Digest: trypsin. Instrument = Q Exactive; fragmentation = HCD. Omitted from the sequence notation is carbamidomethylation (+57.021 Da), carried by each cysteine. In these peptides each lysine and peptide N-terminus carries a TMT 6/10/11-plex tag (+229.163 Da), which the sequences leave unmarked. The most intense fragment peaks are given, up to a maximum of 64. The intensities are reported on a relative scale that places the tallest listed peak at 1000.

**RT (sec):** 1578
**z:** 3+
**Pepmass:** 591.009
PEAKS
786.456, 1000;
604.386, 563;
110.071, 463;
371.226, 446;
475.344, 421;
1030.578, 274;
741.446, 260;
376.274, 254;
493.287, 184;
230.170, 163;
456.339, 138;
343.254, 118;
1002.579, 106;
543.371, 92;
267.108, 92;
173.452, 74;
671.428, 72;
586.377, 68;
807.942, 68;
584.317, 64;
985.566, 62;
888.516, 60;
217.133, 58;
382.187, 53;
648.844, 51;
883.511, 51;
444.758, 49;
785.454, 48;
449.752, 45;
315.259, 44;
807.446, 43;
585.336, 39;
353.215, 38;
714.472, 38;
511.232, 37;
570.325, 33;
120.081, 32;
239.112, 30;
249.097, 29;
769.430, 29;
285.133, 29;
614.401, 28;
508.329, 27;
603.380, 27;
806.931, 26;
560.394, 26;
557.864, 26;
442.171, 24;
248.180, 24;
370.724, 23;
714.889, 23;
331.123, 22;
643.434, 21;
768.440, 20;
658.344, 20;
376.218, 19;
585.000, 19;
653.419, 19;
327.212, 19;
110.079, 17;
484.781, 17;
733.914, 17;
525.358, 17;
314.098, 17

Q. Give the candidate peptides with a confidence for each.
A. LLSQDPFHEVK
ID confidence: secure

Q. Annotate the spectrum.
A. 110.071 (immonium H), 120.081 (immonium F), 230.170 (cleaved tag), 239.112 (internal HE-CO), 249.097 (internal HE-H2O), 267.108 (internal HE), 285.133 (internal FH), 315.259 (a1), 331.123 (internal SQD), 343.254 (b1), 371.226 (y4^2), 376.274 (y1), 382.187 (internal PFH), 444.758 (y5^2), 456.339 (b2), 475.344 (y2), 493.287 (y6^2), 511.232 (internal PFHE), 525.358 (b3-H2O), 543.371 (b3), 584.317 (b8^2), 585.000 (prec-H2O^3), 585.336 (prec-NH3^3), 586.377 (y3-H2O), 604.386 (y3), 643.434 (a4), 648.844 (b9^2), 653.419 (b4-H2O), 658.344 (y9^2), 671.428 (b4), 714.889 (y10^2), 741.446 (y4), 768.440 (b5-H2O), 769.430 (b5-NH3), 786.456 (b5), 883.511 (b6), 888.516 (y5), 985.566 (y6), 1002.579 (a7), 1030.578 (b7)

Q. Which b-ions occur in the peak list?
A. b1, b2, b3, b4, b5, b6, b7, b8 and b9.

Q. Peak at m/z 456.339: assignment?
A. What appears at m/z 456.339 is b2, namely the first 2 residues (LL), charge 1+.